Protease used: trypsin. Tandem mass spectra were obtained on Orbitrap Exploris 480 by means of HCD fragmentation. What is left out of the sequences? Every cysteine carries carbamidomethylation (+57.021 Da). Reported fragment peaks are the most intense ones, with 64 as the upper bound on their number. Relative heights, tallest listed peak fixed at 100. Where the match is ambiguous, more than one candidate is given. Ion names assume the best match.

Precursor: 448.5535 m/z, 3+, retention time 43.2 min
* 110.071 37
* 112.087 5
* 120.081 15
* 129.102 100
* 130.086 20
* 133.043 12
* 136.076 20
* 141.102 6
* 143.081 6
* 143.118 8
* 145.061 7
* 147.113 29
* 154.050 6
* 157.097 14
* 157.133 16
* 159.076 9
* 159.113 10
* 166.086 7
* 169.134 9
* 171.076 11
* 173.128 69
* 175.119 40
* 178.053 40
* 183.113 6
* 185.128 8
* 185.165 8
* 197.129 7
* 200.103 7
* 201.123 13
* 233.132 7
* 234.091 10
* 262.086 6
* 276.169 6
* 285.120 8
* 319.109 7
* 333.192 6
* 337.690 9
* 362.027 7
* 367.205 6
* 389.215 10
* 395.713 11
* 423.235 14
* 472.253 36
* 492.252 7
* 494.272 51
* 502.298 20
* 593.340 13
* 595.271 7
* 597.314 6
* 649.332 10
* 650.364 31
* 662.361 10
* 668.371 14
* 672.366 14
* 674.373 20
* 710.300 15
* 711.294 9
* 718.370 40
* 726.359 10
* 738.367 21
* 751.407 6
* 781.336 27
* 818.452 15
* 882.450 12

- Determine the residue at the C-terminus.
  K, that is, lysine.

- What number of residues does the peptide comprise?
  Residues: 11.

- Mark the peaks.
  112.087 R-NH3 immonium; 120.081 F immonium; 129.102 y1-H2O; 130.086 y1-NH3; 133.043 C(cam) immonium; 147.113 y1; 173.128 a2; 183.113 b2-H2O; 201.123 b2; 492.252 y8^2+; 597.314 y4; 662.361 y5-CH4SO; 726.359 y5; 818.452 y7-CH4SO; 882.450 y7

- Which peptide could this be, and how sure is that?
  TVCTGVEM(+15.99)FRK (confidence 99%)

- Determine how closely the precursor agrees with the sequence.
  A theoretical m/z of 448.5531 puts the error at +1.0 ppm.

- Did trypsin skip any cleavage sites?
  1; cleavage was missed after R10.

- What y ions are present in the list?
  y1, y4, y5, y7 and y8.

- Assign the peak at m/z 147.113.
  The peak at m/z 147.113 belongs to y1, i.e. the last residue (K), charge 1+.